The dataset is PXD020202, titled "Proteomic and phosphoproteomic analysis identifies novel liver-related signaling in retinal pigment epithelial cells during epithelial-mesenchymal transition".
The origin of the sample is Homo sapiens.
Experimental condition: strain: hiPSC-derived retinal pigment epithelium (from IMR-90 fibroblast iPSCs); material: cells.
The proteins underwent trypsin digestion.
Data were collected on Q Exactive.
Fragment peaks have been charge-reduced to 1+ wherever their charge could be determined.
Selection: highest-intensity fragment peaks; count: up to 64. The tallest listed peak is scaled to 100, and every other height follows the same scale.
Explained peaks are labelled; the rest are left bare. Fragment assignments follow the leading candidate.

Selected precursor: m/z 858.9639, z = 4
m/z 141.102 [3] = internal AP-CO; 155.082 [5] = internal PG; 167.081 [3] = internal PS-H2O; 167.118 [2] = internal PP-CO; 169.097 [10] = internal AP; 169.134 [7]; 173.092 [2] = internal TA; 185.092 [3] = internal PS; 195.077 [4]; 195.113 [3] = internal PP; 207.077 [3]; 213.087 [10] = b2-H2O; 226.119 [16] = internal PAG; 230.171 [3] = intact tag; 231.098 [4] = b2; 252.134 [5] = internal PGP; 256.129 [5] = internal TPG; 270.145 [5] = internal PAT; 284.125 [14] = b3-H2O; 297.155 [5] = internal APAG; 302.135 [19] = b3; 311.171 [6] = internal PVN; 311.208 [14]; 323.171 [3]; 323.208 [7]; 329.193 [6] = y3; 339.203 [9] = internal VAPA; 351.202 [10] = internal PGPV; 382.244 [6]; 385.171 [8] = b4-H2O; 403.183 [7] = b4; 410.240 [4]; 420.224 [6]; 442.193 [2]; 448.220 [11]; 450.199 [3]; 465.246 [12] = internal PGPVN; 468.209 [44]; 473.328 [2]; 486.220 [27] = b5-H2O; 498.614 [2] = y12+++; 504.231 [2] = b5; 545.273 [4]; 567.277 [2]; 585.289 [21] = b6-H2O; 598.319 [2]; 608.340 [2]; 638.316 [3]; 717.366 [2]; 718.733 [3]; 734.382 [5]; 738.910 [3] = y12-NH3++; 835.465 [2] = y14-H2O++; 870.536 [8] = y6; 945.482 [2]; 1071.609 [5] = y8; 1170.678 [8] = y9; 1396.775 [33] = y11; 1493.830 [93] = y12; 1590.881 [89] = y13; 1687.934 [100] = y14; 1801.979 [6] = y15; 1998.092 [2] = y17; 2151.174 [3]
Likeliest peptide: [+42.0106]-STATTVAPAGIPATPGPVNPPPPEVSNPSK[+229.1629]PGR
Reliability: high, 90%
Calculated monoisotopic mass: 3431.8252 Da
Error: +0.4 ppm
Backbone bonds with an ion: 14 of 32
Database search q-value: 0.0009
Protein match: Bromodomain-containing protein 3 (BRD3, Q15059)
Position in protein: 2-34